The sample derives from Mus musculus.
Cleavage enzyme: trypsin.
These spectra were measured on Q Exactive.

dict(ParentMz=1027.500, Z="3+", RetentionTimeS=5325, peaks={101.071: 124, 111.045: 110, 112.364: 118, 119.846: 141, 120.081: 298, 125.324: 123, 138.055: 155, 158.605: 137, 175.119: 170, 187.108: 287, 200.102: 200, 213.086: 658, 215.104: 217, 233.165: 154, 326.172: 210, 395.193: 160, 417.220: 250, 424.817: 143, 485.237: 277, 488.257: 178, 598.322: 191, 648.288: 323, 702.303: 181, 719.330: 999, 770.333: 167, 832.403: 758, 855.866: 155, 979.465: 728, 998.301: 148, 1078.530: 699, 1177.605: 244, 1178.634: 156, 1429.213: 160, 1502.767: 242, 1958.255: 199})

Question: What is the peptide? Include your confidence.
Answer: DVAQALSFEDQIC(cam)TPDLVVFLAC(cam)ANQR [near certain]

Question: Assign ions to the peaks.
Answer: 719.330 (y_6); 832.403 (y_7); 979.465 (y_8); 1078.530 (y_9); 213.086 (internal PD); 648.288 (y_5); 120.081 (imm(F)); 187.108 (a_2); 485.237 (b_5); 417.220 (y_3); 1177.605 (y_10); 1502.767 (y_13); 215.104 (b_2); 326.172 (internal PDL); 200.102 (internal AQ); 598.322 (b_6); 702.303 (y_6-NH3); 488.257 (y_4); 175.119 (y_1); 101.071 (imm(Q))